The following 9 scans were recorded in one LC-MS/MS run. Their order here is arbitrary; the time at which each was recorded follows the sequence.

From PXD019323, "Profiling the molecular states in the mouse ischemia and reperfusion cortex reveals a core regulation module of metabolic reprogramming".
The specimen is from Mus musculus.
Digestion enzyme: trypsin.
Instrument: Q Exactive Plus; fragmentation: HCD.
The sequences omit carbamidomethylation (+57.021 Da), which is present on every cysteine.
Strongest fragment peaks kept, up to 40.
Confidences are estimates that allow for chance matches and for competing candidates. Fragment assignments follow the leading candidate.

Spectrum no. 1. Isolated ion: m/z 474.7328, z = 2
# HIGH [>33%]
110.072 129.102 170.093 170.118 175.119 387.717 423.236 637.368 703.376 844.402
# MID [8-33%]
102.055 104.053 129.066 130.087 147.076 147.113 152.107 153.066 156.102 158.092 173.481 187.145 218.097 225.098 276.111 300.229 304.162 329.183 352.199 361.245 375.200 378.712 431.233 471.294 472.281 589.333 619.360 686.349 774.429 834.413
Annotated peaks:
102.055: immonium E
104.053: immonium M
158.092: y1-NH3
175.119: y1
218.097: a2
304.162: y2
375.200: y3
589.333: y4
686.349: y5-NH3
703.376: y5
834.413: y6
Candidate sequences: {"NMNK(hib)AER": "90%"}
RT (min): 6.7

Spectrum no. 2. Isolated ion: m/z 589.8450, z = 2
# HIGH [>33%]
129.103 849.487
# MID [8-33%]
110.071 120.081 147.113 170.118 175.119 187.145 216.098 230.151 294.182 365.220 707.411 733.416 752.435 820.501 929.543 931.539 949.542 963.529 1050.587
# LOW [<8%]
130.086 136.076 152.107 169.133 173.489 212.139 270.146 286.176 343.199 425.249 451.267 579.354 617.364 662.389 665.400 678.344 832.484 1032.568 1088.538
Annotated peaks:
120.081: immonium F
129.103: y1-H2O
130.086: y1-NH3
147.113: y1
212.139: b2-H2O
230.151: b2
294.182: y2
343.199: internal-GAK(hib)
365.220: y3
579.354: y4
707.411: y6
820.501: y7
949.542: y8
1032.568: b9
1050.587: y9
Candidate sequences: {"KTELGAK(hib)AFK": "90%"}
RT (min): 15.3

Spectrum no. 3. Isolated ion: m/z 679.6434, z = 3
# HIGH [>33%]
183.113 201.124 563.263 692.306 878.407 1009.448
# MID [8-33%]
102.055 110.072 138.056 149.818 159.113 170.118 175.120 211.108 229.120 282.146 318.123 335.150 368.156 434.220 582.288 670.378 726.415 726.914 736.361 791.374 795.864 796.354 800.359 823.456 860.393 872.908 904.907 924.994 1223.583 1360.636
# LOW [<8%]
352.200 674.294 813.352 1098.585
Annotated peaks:
102.055: a1
110.072: immonium H
175.120: y1
201.124: a2
211.108: b2-H2O
229.120: b2
282.146: b3-H2O
318.123: y2-NH3
335.150: y2
352.200: internal-HK(hib)
368.156: internal-TEH
434.220: y3
563.263: y4
582.288: internal-TEHK(hib)
674.294: y5-H2O
692.306: y5
791.374: y6
795.864: y12++
860.393: y7-H2O
872.908: y14-CH4SO++
878.407: y7
904.907: y14++
1009.448: y8
1223.583: y9
1360.636: y10
Candidate sequences: {"EVAM(ox)TEHK(hib)MSVEEVCR": "90%"}
RT (min): 17.3

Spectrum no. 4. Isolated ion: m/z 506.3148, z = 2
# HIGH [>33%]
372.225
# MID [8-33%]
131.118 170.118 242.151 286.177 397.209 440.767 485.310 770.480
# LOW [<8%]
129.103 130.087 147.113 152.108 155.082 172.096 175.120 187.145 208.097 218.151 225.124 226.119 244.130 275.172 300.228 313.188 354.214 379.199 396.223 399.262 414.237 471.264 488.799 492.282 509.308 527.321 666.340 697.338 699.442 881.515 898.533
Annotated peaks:
129.103: y1-H2O
130.087: y1-NH3
147.113: y1
155.082: internal-PG
218.151: y2
225.124: b2-NH3
226.119: internal-PGA
242.151: b2
275.172: y3
286.177: internal-AK(hib)
313.188: b3
354.214: y4-H2O
372.225: y4
399.262: internal-AK(hib)I
414.237: internal-QAK(hib)
485.310: y5
509.308: b4-H2O
527.321: b4
699.442: y6
770.480: y7
881.515: y8-NH3
898.533: y8
Candidate sequences: {"IQAK(hib)IPGAK": "90%"}
RT (min): 17.2

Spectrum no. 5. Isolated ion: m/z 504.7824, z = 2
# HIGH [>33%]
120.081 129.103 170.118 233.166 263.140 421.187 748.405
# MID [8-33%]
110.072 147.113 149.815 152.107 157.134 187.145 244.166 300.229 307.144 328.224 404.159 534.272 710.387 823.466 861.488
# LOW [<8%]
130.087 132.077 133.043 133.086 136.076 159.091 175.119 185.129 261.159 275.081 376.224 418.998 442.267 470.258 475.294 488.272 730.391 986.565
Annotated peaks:
120.081: immonium F
129.103: y1-H2O
130.087: y1-NH3
133.043: immonium C(cam)
147.113: y1
233.166: a2
261.159: b2
275.081: internal-NC
300.229: internal-LK(hib)-CO
307.144: y2
328.224: internal-LK(hib)
404.159: y3-NH3
421.187: y3
442.267: internal-K(hib)IN
475.294: b3
534.272: y4
748.405: y5
861.488: y6
Candidate sequences: {"FLK(hib)INCK": "90%"}
RT (min): 20.8

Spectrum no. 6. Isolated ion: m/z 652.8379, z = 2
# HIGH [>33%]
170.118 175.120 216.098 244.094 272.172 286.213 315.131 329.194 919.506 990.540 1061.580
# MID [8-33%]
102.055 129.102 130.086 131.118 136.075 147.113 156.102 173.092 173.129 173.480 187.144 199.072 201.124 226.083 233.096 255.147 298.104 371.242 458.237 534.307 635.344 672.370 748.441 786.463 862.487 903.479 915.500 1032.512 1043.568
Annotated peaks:
102.055: immonium E
136.075: immonium Y
175.120: y1
216.098: a2
226.083: b2-H2O
244.094: b2
255.147: y2-NH3
272.172: y2
298.104: b3-NH3
315.131: b3
371.242: y3
534.307: y4
748.441: y5
862.487: y6
919.506: y7
990.540: y8
1061.580: y9
Candidate sequences: {"NEAAGNK(hib)YVPR": "90%"}
RT (min): 14.2

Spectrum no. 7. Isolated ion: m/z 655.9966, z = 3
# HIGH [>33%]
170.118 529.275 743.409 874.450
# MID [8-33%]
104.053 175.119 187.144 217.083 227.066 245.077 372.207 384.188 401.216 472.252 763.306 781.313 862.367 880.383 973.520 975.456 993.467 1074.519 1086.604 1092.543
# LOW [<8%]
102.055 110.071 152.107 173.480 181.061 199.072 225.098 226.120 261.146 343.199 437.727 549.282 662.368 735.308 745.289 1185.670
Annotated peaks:
102.055: a1
104.053: immonium M
110.071: immonium H
175.119: y1
217.083: a2
225.098: internal-SH
226.120: internal-PQ
227.066: b2-H2O
245.077: b2
343.199: internal-K(hib)GA
372.207: y6++
384.188: y3-NH3
401.216: y3
437.727: y7++
472.252: y4
529.275: y5
549.282: internal-PQSHV
662.368: internal-PQSHVL
743.409: y6
763.306: b7-H2O
781.313: b7
862.367: b8-H2O
874.450: y7
880.383: b8
973.520: y8
975.456: b9-H2O
993.467: b9
1074.519: b10-H2O
1086.604: y9
1092.543: b10
1185.670: y10
Candidate sequences: {"EDSPQSHVLVMK(hib)GAPER": "90%"}
RT (min): 22.1

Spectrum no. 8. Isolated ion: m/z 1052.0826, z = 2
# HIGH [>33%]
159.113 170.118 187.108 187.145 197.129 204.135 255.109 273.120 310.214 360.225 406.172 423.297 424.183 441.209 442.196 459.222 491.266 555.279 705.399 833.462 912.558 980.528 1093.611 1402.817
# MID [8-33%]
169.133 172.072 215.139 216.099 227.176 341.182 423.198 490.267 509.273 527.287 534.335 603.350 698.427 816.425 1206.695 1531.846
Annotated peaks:
159.113: a2
169.133: internal-PV-CO
172.072: internal-GN
187.108: b2
187.145: internal-TI-CO
197.129: internal-PV
204.135: y2
215.139: internal-TI
216.099: internal-NT
227.176: internal-IL
255.109: internal-GNT-H2O
273.120: internal-GNT
310.214: internal-PVI
360.225: y4
423.297: internal-PVIL
441.209: b5-H2O
442.196: b5-NH3
459.222: b5
490.267: internal-FQK(hib)
491.266: y5
555.279: b6-NH3
603.350: internal-LFQK(hib)
698.427: internal-PVILFQ
705.399: y6
816.425: y7-NH3
833.462: y7
980.528: y8
1093.611: y9
1206.695: y10
1402.817: y12
Candidate sequences: {"SVGNTIEPVILFQK(hib)MGVGK": "90%"}
RT (min): 48.6

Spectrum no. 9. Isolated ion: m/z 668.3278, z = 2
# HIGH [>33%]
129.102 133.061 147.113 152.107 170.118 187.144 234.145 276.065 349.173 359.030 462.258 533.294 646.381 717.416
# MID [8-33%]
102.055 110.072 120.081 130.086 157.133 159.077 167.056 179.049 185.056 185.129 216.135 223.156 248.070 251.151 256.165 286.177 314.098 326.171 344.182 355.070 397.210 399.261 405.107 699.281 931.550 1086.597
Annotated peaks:
102.055: immonium E
129.102: y1-H2O
130.086: y1-NH3
147.113: y1
157.133: internal-AI-CO
185.129: internal-AI
216.135: y2-H2O
234.145: y2
248.070: a2
256.165: internal-AIA
276.065: b2
286.177: internal-K(hib)A
326.171: internal-EK(hib)-H2O
344.182: internal-EK(hib)
349.173: y3
399.261: internal-K(hib)AI
405.107: b3
462.258: y4
533.294: y5
646.381: y6
717.416: y7
931.550: y8
Candidate sequences: {"DCEK(hib)AIAIDSK": "90%"}
RT (min): 21.0